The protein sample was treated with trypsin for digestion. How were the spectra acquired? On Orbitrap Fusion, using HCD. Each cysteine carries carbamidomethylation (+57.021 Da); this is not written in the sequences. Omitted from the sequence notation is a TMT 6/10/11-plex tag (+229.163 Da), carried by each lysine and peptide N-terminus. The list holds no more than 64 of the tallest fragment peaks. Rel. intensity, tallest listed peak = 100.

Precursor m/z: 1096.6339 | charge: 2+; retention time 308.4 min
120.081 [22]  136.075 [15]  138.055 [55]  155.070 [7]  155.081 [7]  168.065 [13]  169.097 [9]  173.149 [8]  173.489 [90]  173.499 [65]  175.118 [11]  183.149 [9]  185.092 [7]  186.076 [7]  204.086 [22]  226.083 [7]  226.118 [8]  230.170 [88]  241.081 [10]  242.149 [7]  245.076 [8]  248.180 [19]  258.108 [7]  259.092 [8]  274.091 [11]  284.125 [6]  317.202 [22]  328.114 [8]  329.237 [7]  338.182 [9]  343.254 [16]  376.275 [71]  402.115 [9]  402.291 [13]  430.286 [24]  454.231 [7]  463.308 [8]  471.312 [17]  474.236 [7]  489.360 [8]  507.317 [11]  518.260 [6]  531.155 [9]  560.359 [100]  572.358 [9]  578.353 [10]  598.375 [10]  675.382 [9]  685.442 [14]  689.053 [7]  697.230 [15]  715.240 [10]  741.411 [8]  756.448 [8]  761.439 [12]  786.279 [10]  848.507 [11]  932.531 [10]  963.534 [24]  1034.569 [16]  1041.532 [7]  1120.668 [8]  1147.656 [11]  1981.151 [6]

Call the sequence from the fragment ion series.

With a charge of 2+, the precursor at m/z 1096.6339 amounts to 2191.253 Da as a neutral molecule.

From the C-terminus, the y series, with water plus one proton (19.018) as its origin:
y1 376.275: +357.257 = K(+229.16)
y2 463.308: +87.033 = S
y3 560.359: +97.051 = P
y4 675.382: +115.023 = D
y? 932.531: +257.149 = a gap, perhaps R + T
Going from the last y ion to the whole peptide (MH+): 1259.73 = a gap that this step does not resolve

b ions read from the N-terminal end; the starting point is a proton (1.007):
b1 343.254: +342.247 = L/I with the terminal +229.16
b2 471.312: +128.058 = Q
b3 572.358: +101.046 = T
b4 685.442: +113.084 = L/I
b5 848.507: +163.065 = Y
b6 963.534: +115.027 = D
b7 1034.569: +71.035 = A
b8 1147.656: +113.087 = L/I

Given the precursor mass, the b ion at 1147.656 and the y ion at 932.531 break bonds that are 113.08 apart: L/I

Reading, N- to C-terminus: LQTLYDALL[257.149]DPSK (unresolved stretches are given as masses). Read L as L or I.

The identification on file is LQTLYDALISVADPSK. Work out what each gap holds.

257.149 Da is SVA, whose residues add up to 257.138.
The whole peptide comes to 2191.251 Da, against 2191.253 measured.

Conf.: high
Peak annotations:
m/z 560.36: y3+
m/z 230.17: intact tag
m/z 376.28: y1+
m/z 963.53: b6+
m/z 471.31: b2+
m/z 343.25: b1+
m/z 1034.57: b7+
m/z 136.08: immonium Y
m/z 685.44: b4+
m/z 1147.66: b8+
m/z 848.51: b5+
m/z 932.53: y7+
m/z 675.38: y4+
m/z 572.36: b3+
m/z 463.31: y2+
m/z 284.13: internal ADP